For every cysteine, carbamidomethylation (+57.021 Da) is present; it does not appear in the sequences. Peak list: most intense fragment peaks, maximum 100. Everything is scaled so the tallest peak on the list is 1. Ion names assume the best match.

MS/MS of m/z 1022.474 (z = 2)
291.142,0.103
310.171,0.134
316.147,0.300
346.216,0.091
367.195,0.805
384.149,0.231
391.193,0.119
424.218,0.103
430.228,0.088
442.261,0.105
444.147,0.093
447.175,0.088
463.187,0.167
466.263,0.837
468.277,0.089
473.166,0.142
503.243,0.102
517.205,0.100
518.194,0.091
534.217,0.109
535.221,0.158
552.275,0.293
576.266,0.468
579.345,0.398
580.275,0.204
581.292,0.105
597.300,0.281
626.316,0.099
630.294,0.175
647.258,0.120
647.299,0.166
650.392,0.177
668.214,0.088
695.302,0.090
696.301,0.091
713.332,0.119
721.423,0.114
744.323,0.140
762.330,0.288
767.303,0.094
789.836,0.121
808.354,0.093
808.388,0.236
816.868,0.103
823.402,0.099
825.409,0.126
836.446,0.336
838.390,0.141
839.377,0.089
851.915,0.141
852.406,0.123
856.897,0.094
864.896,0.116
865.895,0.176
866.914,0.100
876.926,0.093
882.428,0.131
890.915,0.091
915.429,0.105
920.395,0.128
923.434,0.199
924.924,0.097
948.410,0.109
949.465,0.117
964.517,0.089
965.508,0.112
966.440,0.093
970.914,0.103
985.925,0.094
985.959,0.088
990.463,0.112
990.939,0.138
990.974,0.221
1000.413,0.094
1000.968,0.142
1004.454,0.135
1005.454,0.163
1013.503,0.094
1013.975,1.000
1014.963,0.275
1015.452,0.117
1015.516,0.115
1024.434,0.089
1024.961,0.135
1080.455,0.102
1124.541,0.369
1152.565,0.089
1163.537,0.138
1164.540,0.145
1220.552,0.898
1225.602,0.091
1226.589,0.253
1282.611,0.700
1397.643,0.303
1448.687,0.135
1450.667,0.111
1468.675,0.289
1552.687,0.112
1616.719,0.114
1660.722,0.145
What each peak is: 310.171: y2+, 367.195: y3+, 466.263: y4+, 579.345: y5+, 650.392: y6+, 721.423: y7+, 836.446: y8+, 964.517: y9+, 1124.541: y10+, 1225.602: y11+, 1282.611: y12+, 1397.643: y13+, 1468.675: y14+, 808.354: y15++, 864.896: y16++, 316.147: b3+, 576.266: b5+, 647.299: b6+, 762.330: b7+, 920.395: b9+, 1080.455: b10+, 1450.667: y14-H2O+, 744.323: b7-H2O+, 1660.722: b16-NH3+, 990.463: parent-CH4SO++, 1013.975: parent-NH3++, 463.187: internal-DSLM(+15.99), 990.974: parent-CH4SO++ 13C
Peptide matches:
* IDSLM(+15.99)ADGTCQDAAIVGYK (confidence 99%)
Calculated monoisotopic mass: 2042.9289 Da | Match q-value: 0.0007 | Protein match: Profilin-1 (Pfn1, P62962) | Location: 8-26 | Species: Mus musculus | Specificity: one end was not made by the enzyme

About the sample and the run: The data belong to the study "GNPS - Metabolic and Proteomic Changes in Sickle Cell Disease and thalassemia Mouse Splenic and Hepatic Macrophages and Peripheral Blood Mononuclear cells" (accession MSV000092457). The sample is from Mus musculus. Digest: trypsin. Instrument: timsTOF Pro 2.